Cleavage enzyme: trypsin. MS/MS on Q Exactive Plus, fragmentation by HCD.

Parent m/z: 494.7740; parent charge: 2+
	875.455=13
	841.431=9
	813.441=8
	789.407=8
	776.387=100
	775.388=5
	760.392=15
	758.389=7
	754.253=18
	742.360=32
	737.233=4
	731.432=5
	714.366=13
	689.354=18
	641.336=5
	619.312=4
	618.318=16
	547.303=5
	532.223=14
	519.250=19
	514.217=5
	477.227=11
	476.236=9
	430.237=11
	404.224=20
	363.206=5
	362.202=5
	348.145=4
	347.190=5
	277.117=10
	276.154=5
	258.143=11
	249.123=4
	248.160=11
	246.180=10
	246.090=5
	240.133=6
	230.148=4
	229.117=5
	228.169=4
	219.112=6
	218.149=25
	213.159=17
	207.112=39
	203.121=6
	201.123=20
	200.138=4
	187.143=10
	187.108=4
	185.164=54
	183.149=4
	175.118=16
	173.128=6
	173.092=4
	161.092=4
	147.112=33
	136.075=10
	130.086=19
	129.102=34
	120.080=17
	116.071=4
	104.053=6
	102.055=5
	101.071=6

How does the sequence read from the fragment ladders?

Precursor at m/z 494.7740 and 2+, hence neutral mass 987.533 Da.

y series, reading in from the C-terminus, initial value water plus a proton (19.018):
y1 175.118: +156.100 = R
y? 404.224: +229.106 = a gap that fits Q + T (order open)
y? 519.250: +115.026 = D
y? 618.318: +99.068 = V
y? 689.354: +71.036 = A
y? 776.387: +87.033 = S
y? 875.455: +99.068 = V
Final y -> MH+: 113.09 = L/I

Result: LVSAVD<gap 229.106>R, incomplete where a mass is shown. Any L could be I.

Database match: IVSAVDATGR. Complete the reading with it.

- ATG: calculated 229.106, observed 229.106
Peptide mass: 987.535 Da (calculated).

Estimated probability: 99%
Ion assignments:
- y1 +R, 175.118
- y4 +ATG, 404.224
- y5 +D, 519.250
- y6 +V, 618.318
- y7 +A, 689.354
- y8 +S, 776.387
- y9 +V, 875.455
- b2 +IV, 213.159
- a2, 185.164
- internal VSA-H2O, 240.133
- internal VSA, 258.143